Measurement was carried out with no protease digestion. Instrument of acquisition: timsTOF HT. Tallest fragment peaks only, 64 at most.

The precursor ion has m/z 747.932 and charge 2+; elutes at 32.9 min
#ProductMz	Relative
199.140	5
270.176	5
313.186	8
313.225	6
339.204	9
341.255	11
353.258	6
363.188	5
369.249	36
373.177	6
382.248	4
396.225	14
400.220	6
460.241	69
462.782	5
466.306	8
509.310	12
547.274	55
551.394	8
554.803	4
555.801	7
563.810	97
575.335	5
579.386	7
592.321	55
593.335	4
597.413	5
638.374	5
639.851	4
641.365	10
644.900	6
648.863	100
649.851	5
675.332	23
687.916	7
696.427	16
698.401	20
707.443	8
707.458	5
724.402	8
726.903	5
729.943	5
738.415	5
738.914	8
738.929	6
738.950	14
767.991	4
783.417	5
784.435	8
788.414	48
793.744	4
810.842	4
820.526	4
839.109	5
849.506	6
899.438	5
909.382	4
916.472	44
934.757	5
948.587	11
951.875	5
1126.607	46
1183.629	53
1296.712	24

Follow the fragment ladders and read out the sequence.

The precursor sits at m/z 747.932 with charge 2+, so the neutral mass is 1493.849 Da.

Start at 19.018 (water plus a proton) and follow the y series from the C-terminus:
y 363.188: +344.170 = residues left unassigned
y 460.241: +97.053 = P
y 547.274: +87.033 = S
y 675.332: +128.058 = Q
y 788.414: +113.082 = L/I
y 916.472: +128.058 = Q
y 1126.607: +210.135 = a gap that could be L/I + P
y 1183.629: +57.022 = G
y 1296.712: +113.083 = L/I
The whole peptide (MH+) lies 198.14 above the last y ion, matching tentatively V + V

b ladder, read from the N-terminal end, beginning with a proton (1.007):
b2 199.140: +198.133 = tentatively V + V
b4 369.249: +170.109 = a gap that could be A + V, or G + L/I
b5 466.306: +97.057 = P
b6 579.386: +113.080 = L/I
b7 707.443: +128.057 = Q
b8 820.526: +113.083 = L/I
b9 948.587: +128.061 = Q

These singly charged ions give only part of the sequence: [198.133 Da]LGPLQLQSP[344.170 Da]. I and L are not distinguished.

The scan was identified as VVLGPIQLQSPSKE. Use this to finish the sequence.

- VV: calculated 198.137, observed 198.133
- SKE: calculated 344.170, observed 344.170
Calculated mass 1493.845 Da; observed 1493.849 Da.

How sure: 99%
Annotation: 363.188 y3 | 460.241 y4 | 547.274 y5 | 675.332 y6 | 788.414 y7 | 916.472 y8 | 1126.607 y10 | 563.810 y10^2 | 1183.629 y11 | 592.321 y11^2 | 1296.712 y12 | 648.863 y12^2 | 698.401 y13^2 | 199.140 b2 | 369.249 b4 | 466.306 b5 | 579.386 b6 | 707.443 b7 | 820.526 b8 | 948.587 b9 | 899.438 y8-17 | 554.803 y10-18^2 | 639.851 y12-18^2 | 341.255 a4 | 551.394 a6 | 738.929 p-18^2 | 313.186 int. PSK | 339.204 int. PIQ | 396.225 int. GPIQ | 400.220 int. SPSK